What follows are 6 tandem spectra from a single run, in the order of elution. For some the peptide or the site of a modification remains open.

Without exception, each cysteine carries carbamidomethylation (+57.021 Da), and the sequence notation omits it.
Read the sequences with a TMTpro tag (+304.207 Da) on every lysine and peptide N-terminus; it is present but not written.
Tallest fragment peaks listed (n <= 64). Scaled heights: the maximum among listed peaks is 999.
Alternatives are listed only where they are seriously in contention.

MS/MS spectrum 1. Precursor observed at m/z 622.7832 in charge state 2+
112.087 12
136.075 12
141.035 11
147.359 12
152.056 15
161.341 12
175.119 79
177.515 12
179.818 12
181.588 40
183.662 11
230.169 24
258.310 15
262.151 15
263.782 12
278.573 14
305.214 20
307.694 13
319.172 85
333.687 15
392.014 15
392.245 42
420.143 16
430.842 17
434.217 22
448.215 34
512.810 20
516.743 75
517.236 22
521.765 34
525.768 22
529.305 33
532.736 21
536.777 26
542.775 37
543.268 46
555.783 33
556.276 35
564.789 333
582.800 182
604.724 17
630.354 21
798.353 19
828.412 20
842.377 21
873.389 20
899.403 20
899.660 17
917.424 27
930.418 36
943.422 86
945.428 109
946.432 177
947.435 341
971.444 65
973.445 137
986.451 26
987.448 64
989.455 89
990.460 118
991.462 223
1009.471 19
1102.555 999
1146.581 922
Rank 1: SHTS[Phospho]EGSR (prob. 90%)
Assigned peaks:
112.087 12 R-NH3 immonium
136.075 12 ?
141.035 11 ?
147.359 12 ?
152.056 15 ?
161.341 12 ?
175.119 79 y1+
177.515 12 ?
179.818 12 ?
181.588 40 ?
183.662 11 ?
230.169 24 ?
258.310 15 ?
262.151 15 y2+
263.782 12 ?
278.573 14 ?
305.214 20 tag ion
307.694 13 ?
319.172 85 y3+
333.687 15 ?
392.014 15 ?
392.245 42 b1+
420.143 16 ?
430.842 17 ?
434.217 22 ?
448.215 34 y4+
512.810 20 ?
516.743 75 ?
517.236 22 y5-H3PO4+
521.765 34 ?
525.768 22 ?
529.305 33 b2+
532.736 21 ?
536.777 26 ?
542.775 37 ?
543.268 46 ?
555.783 33 ?
556.276 35 ?
564.789 333 ?
582.800 182 ?
604.724 17 ?
630.354 21 b3+
798.353 19 ?
828.412 20 b5-H3PO4+
842.377 21 ?
873.389 20 ?
899.403 20 ?
899.660 17 ?
917.424 27 ?
930.418 36 ?
943.422 86 ?
945.428 109 ?
946.432 177 ?
947.435 341 ?
971.444 65 ?
973.445 137 ?
986.451 26 ?
987.448 64 ?
989.455 89 ?
990.460 118 ?
991.462 223 ?
1009.471 19 ?
1102.555 999 ?
1146.581 922 ?

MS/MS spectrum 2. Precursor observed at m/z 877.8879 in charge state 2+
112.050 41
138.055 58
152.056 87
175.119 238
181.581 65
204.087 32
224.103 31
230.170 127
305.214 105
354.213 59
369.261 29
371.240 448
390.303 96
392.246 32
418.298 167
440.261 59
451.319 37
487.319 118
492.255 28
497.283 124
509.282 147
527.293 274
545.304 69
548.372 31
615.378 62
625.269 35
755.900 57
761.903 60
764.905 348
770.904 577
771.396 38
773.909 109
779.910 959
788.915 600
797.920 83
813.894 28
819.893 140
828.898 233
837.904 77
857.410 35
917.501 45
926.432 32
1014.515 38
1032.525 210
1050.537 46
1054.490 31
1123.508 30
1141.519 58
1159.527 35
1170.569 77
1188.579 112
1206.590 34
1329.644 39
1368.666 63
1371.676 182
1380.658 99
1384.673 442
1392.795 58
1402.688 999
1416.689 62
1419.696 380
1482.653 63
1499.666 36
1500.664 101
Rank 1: LS[Phospho]QSSQDSS[Phospho]PVR (prob. 85%); or LSQS[Phospho]SQDSS[Phospho]PVR (prob. 10%)
The doubt is over which residue is modified.
Assigned peaks under the best match:
112.050 41 ?
138.055 58 ?
152.056 87 ?
175.119 238 y1+
181.581 65 ?
204.087 32 ?
224.103 31 ?
230.170 127 ?
305.214 105 tag ion
354.213 59 y3-NH3+
369.261 29 ?
371.240 448 y3+
390.303 96 a1+
392.246 32 ?
418.298 167 b1+
440.261 59 y4-H3PO4+
451.319 37 ?
487.319 118 b2-H3PO4+
492.255 28 ?
497.283 124 ?
509.282 147 ?
527.293 274 y5-H3PO4+
545.304 69 ?
548.372 31 ?
615.378 62 b3-H3PO4+
625.269 35 y5+
755.900 57 ?
761.903 60 ?
764.905 348 ?
770.904 577 ?
771.396 38 ?
773.909 109 ?
779.910 959 ?
788.915 600 ?
797.920 83 ?
813.894 28 ?
819.893 140 ?
828.898 233 precursor-H3PO4++
837.904 77 ?
857.410 35 y8-H3PO4+
917.501 45 b6-H3PO4+
926.432 32 ?
1014.515 38 ?
1032.525 210 b7-H3PO4+
1050.537 46 ?
1054.490 31 ?
1123.508 30 ?
1141.519 58 ?
1159.527 35 ?
1170.569 77 ?
1188.579 112 ?
1206.590 34 ?
1329.644 39 ?
1368.666 63 ?
1371.676 182 ?
1380.658 99 ?
1384.673 442 ?
1392.795 58 ?
1402.688 999 ?
1416.689 62 ?
1419.696 380 ?
1482.653 63 b11-H3PO4+
1499.666 36 ?
1500.664 101 ?

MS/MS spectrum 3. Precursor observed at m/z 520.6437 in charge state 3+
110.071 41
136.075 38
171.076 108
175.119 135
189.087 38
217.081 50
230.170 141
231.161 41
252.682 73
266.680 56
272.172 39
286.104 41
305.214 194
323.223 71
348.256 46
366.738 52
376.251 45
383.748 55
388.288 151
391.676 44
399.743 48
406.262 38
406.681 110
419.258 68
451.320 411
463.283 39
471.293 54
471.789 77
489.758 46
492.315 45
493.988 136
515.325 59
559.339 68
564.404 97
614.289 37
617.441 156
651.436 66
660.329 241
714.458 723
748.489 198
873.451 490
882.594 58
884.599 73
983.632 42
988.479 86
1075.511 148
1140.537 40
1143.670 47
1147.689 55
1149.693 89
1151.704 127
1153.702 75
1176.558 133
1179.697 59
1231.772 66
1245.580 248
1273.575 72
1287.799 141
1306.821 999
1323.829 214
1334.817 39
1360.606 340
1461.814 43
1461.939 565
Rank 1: RAIS[Phospho]PSIK (prob. 99%)
Assigned peaks:
110.071 41 ?
136.075 38 ?
171.076 108 ?
175.119 135 ?
189.087 38 ?
217.081 50 ?
230.170 141 ?
231.161 41 b1++
252.682 73 ?
266.680 56 b2++
272.172 39 ?
286.104 41 ?
305.214 194 tag ion
323.223 71 b3++
348.256 46 ?
366.738 52 ?
376.251 45 ?
383.748 55 ?
388.288 151 ?
391.676 44 ?
399.743 48 ?
406.262 38 b5-H3PO4++
406.681 110 ?
419.258 68 ?
451.320 411 y1+
463.283 39 ?
471.293 54 ?
471.789 77 ?
489.758 46 b6-H2O++
492.315 45 ?
493.988 136 ?
515.325 59 b2-NH3+
559.339 68 ?
564.404 97 y2+
614.289 37 ?
617.441 156 a3+
651.436 66 y3+
660.329 241 ?
714.458 723 b4-H3PO4+
748.489 198 y4+
873.451 490 ?
882.594 58 ?
884.599 73 ?
983.632 42 ?
988.479 86 ?
1075.511 148 ?
1140.537 40 ?
1143.670 47 ?
1147.689 55 ?
1149.693 89 ?
1151.704 127 ?
1153.702 75 ?
1176.558 133 ?
1179.697 59 ?
1231.772 66 ?
1245.580 248 ?
1273.575 72 ?
1287.799 141 ?
1306.821 999 ?
1323.829 214 ?
1334.817 39 ?
1360.606 340 ?
1461.814 43 ?
1461.939 565 ?

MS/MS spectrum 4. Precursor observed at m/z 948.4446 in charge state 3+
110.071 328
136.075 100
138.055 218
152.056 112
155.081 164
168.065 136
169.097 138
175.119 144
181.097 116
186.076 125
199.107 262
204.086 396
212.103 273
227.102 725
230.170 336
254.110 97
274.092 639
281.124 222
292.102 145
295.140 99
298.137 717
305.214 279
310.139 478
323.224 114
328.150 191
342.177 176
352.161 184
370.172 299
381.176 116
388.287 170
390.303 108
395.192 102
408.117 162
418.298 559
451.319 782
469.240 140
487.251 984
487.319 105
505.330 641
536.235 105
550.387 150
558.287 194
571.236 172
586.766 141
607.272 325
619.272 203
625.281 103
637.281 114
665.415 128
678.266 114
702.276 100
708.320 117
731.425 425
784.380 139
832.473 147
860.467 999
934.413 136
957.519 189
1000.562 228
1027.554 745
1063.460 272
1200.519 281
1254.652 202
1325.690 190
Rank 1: LSPEEPAPEAPET[Phospho]PETPEAPGGSAV (prob. 45%); or LSPEEPAPEAPETPET[Phospho]PEAPGGSAV (prob. 45%)
The doubt is over which residue is modified.
Assigned peaks under the best match:
110.071 328 ?
136.075 100 ?
138.055 218 ?
152.056 112 ?
155.081 164 ?
168.065 136 ?
169.097 138 ?
175.119 144 ?
181.097 116 ?
186.076 125 ?
199.107 262 ?
204.086 396 ?
212.103 273 PGG internal
227.102 725 ?
230.170 336 ?
254.110 97 ?
274.092 639 ?
281.124 222 ?
292.102 145 ?
295.140 99 ?
298.137 717 EPA internal
305.214 279 tag ion
310.139 478 PET-H2O internal
323.224 114 ?
328.150 191 PET internal
342.177 176 ?
352.161 184 ?
370.172 299 PGGSA internal
381.176 116 ?
388.287 170 ?
390.303 108 a1+
395.192 102 EPAP internal
408.117 162 PET[Phospho] internal
418.298 559 b1+
451.319 782 ?
469.240 140 y6-H2O+
487.251 984 y6+
487.319 105 b2-H2O+
505.330 641 b2+
536.235 105 ?
550.387 150 ?
558.287 194 y7+
571.236 172 ?
586.766 141 ?
607.272 325 ?
619.272 203 ?
625.281 103 PETPEA internal
637.281 114 ?
665.415 128 ?
678.266 114 ?
702.276 100 ?
708.320 117 ?
731.425 425 b4+
784.380 139 y9+
832.473 147 a5+
860.467 999 b5+
934.413 136 ?
957.519 189 b6+
1000.562 228 ?
1027.554 745 ?
1063.460 272 ?
1200.519 281 ?
1254.652 202 b9+
1325.690 190 b10+

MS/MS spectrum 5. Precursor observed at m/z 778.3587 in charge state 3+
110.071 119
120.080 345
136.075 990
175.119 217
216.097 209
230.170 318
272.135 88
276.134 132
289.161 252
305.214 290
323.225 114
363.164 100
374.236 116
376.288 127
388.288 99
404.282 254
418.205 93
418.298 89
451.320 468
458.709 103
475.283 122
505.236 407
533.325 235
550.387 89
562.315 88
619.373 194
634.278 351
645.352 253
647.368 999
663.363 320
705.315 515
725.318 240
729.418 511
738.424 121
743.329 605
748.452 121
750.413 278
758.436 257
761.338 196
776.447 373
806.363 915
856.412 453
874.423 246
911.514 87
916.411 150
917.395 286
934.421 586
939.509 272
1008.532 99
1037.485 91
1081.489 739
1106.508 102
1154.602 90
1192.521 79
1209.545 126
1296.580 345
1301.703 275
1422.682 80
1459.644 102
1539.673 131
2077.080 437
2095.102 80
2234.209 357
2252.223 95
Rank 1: S[Phospho]TSTLYSQFQTAESENR (prob. 60%); or ST[Phospho]STLYSQFQTAESENR (prob. 30%); or STS[Phospho]TLYSQFQTAESENR (prob. 5%)
The doubt is over which residue is modified.
Assigned peaks under the best match:
110.071 119 ?
120.080 345 F immonium
136.075 990 Y immonium
175.119 217 y1+
216.097 209 SQ internal
230.170 318 ?
272.135 88 y2-NH3+
276.134 132 QF internal
289.161 252 y2+
305.214 290 tag ion
323.225 114 ?
363.164 100 SQF internal
374.236 116 ?
376.288 127 ?
388.288 99 ?
404.282 254 ?
418.205 93 y3+
418.298 89 ?
451.320 468 ?
458.709 103 y8-H2O++
475.283 122 b2-H3PO4+
505.236 407 y4+
533.325 235 ?
550.387 89 ?
562.315 88 b3-H3PO4+
619.373 194 ?
634.278 351 y5+
645.352 253 ?
647.368 999 ?
663.363 320 b4-H3PO4+
705.315 515 y6+
725.318 240 ?
729.418 511 ?
738.424 121 ?
743.329 605 b4-H2O+
748.452 121 ?
750.413 278 ?
758.436 257 ?
761.338 196 b4+
776.447 373 b5-H3PO4+
806.363 915 y7+
856.412 453 b5-H2O+
874.423 246 b5+
911.514 87 ?
916.411 150 y8-H2O+
917.395 286 y8-NH3+
934.421 586 y8+
939.509 272 b6-H3PO4+
1008.532 99 ?
1037.485 91 b6+
1081.489 739 y9+
1106.508 102 b7-H2O+
1154.602 90 b8-H3PO4+
1192.521 79 y10-NH3+
1209.545 126 y10+
1296.580 345 y11+
1301.703 275 ?
1422.682 80 ?
1459.644 102 y12+
1539.673 131 ?
2077.080 437 ?
2095.102 80 ?
2234.209 357 ?
2252.223 95 ?

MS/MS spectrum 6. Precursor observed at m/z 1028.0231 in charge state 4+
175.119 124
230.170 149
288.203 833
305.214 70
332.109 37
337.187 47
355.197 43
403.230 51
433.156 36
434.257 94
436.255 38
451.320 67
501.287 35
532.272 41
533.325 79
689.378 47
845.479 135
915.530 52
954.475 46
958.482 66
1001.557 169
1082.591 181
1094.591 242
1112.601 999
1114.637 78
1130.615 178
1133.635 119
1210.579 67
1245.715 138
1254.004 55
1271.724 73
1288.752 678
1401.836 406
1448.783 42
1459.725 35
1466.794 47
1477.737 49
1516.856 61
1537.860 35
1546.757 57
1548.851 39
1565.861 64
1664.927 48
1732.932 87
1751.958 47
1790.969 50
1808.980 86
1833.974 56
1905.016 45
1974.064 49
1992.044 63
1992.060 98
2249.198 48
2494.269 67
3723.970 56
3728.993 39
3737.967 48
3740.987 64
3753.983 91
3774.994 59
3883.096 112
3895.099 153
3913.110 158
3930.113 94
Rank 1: EVSS[Phospho]RPSTPGLS[Phospho]VVSGISATSEDIPNKIEDLR (prob. 30%); or EVS[Phospho]SRPSTPGLS[Phospho]VVSGISATSEDIPNKIEDLR (prob. 20%); or EVSSRPST[Phospho]PGLS[Phospho]VVSGISATSEDIPNKIEDLR (prob. 10%); or EVSS[Phospho]RPST[Phospho]PGLSVVSGISATSEDIPNKIEDLR (prob. 5%)
The doubt is over which residue is modified.
Assigned peaks under the best match:
175.119 124 y1+
230.170 149 ?
288.203 833 y2+
305.214 70 tag ion
332.109 37 SED internal
337.187 47 ?
355.197 43 ?
403.230 51 y3+
433.156 36 TSED internal
434.257 94 b1+
436.255 38 ?
451.320 67 ?
501.287 35 ?
532.272 41 y4+
533.325 79 b2+
689.378 47 b4-H3PO4+
845.479 135 b5-H3PO4+
915.530 52 ?
954.475 46 ?
958.482 66 ?
1001.557 169 PNKIED internal
1082.591 181 ?
1094.591 242 ?
1112.601 999 ?
1114.637 78 ?
1130.615 178 b8-H3PO4+
1133.635 119 ?
1210.579 67 b8-H2O+
1245.715 138 ?
1254.004 55 ?
1271.724 73 y8-NH3+
1288.752 678 y8+
1401.836 406 y9+
1448.783 42 ?
1459.725 35 ?
1466.794 47 ?
1477.737 49 b11-H2O+
1516.856 61 y10+
1537.860 35 ?
1546.757 57 ?
1548.851 39 ?
1565.861 64 ?
1664.927 48 ?
1732.932 87 y12+
1751.958 47 ?
1790.969 50 ?
1808.980 86 ?
1833.974 56 y13+
1905.016 45 y14+
1974.064 49 ?
1992.044 63 ?
1992.060 98 y15+
2249.198 48 y18+
2494.269 67 ?
3723.970 56 ?
3728.993 39 ?
3737.967 48 ?
3740.987 64 ?
3753.983 91 ?
3774.994 59 ?
3883.096 112 ?
3895.099 153 ?
3913.110 158 ?
3930.113 94 ?

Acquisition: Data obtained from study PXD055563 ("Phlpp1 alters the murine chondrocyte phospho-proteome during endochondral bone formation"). Sample from Mus musculus. Conditions of this sample: material: chondrocytes; extract: phosphopeptide enriched (Fe-NTA); fraction: 05. The proteins were cleaved with trypsin. The instrument used was Orbitrap Fusion Lumos.